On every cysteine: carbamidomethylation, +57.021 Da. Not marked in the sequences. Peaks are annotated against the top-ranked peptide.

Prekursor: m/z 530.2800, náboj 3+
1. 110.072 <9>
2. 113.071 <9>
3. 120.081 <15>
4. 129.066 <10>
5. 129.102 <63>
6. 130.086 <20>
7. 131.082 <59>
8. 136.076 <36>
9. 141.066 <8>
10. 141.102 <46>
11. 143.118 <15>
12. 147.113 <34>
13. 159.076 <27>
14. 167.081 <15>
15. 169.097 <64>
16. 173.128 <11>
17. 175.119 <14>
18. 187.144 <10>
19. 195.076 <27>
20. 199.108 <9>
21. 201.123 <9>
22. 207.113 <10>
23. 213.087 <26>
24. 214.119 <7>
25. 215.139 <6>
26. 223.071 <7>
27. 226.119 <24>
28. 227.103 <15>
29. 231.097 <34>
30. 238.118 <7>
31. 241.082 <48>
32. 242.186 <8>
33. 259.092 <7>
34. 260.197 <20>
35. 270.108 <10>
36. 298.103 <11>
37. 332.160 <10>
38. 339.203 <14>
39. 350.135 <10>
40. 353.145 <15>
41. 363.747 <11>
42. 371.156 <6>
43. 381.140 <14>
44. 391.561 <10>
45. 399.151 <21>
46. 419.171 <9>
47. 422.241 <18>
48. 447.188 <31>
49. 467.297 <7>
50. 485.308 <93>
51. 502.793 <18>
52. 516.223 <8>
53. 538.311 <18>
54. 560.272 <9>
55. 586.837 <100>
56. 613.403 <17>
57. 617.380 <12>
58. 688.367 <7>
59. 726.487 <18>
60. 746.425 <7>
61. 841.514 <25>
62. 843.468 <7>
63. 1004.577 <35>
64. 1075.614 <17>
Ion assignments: 147.113 y1 +K, 260.197 y2 +I, 485.308 y4 +PQ, 613.403 y5 +K, 726.487 y6 +L, 363.747 y6²⁺, 841.514 y7 +D, 1004.577 y8 +Y, 502.793 y8²⁺, 1075.614 y9 +A, 538.311 y9²⁺, 586.837 y10²⁺ +P, 259.092 b2 +EE, 129.102 y1-H2O, 130.086 y1-NH3, 242.186 y2-H2O, 467.297 y4-H2O, 241.082 b2-H2O, 298.103 b3-H2O, 399.151 b4-H2O, 231.097 a2, 131.082 int GT-CO, 141.066 int GT-H2O, 141.102 int PA-CO, 159.076 int GT, 169.097 int PA, 199.108 int TP, 226.119 int PQ, 332.160 int PAY, 339.203 int PQI, 350.135 int AYD, 447.188 int PAYD, 560.272 int PAYDL, 688.367 int PAYDLK, 136.076 Y immonium
Peptide call: EEGTPAYDLKPQIK
Est. probability: 0.99
Formula: C71H113N17O24
Error: +2.3 ppm
Cleavages seen: 10 of 13
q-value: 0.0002
Taxon: Acetivibrio thermocellus
Observed mass: 1587.818 Da

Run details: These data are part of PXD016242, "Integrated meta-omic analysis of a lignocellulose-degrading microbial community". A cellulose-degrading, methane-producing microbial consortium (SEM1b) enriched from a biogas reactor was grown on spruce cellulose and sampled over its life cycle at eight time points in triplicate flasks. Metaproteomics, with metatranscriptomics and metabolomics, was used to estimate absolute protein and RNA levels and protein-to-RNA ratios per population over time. Recorded for this sample: organism: SEM1b microbial consortium (Ruminiclostridium thermocellum, Coprothermobacter proteolyticus, Methanothermobacter thermautotrophicus and others); material: cells from culture; medium: spruce cellulose medium; time: 23 h. Digested with trypsin. Spectra from Q Exactive, fragmentation method HCD.